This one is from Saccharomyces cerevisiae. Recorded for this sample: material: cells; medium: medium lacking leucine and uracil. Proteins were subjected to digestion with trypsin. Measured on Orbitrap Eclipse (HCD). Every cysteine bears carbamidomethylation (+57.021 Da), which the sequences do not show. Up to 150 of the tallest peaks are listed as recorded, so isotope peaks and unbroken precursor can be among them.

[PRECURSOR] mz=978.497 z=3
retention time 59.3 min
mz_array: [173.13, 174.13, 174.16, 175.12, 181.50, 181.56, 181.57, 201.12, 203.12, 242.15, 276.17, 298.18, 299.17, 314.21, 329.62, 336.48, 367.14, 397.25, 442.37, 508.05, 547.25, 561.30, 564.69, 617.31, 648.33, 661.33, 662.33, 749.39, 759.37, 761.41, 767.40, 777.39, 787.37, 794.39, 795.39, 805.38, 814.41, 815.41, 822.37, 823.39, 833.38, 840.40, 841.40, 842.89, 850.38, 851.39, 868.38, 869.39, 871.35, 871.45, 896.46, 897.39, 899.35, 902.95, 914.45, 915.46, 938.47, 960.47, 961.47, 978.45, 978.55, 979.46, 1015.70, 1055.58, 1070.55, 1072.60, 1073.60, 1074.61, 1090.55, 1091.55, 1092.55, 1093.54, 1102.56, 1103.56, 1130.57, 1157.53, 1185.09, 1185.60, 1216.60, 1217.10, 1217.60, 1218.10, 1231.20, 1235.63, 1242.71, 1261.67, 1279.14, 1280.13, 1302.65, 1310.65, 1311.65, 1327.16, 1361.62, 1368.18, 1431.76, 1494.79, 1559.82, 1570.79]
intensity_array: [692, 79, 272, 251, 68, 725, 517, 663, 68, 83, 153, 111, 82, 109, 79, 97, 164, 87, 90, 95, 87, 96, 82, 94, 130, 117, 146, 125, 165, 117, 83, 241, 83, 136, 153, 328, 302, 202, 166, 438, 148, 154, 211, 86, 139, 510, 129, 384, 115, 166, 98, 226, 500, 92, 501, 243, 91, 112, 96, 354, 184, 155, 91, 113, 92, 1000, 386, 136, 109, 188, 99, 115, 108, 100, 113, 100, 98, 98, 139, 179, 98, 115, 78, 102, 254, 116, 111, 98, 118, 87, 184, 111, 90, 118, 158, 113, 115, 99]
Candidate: TVLSTGGNSK(+42.01)AM(+15.99)SFDHK(+42.01)PTLLSEK(+42.01)SR (very low)
Labelled peaks:
175.12 y(1) +R
561.30 y(4) +EK(+42.01)S
648.33 y(5) +S
761.41 y(6) +L
1072.60 y(9) +PTL
1242.71 y(10) +K(+42.01)
1494.79 y(12) +DH
938.47 y(15)²⁺ +M(+15.99)SF
1102.56 y(18)²⁺ +SK(+42.01)A
1216.60 y(21)²⁺ +GGN
1310.65 y(23)²⁺ +ST
201.12 b(2) +TV
314.21 b(3) +L
1055.58 y(9)-NH3
1093.54 y(18)-H2O²⁺
173.13 a(2)
174.13 a(2) isotope
1073.60 y(9) isotope
1074.61 y(9) 2nd isotope
1217.10 y(21)²⁺ isotope
1217.60 y(21)²⁺ 2nd isotope
1218.10 y(21)²⁺ 3rd isotope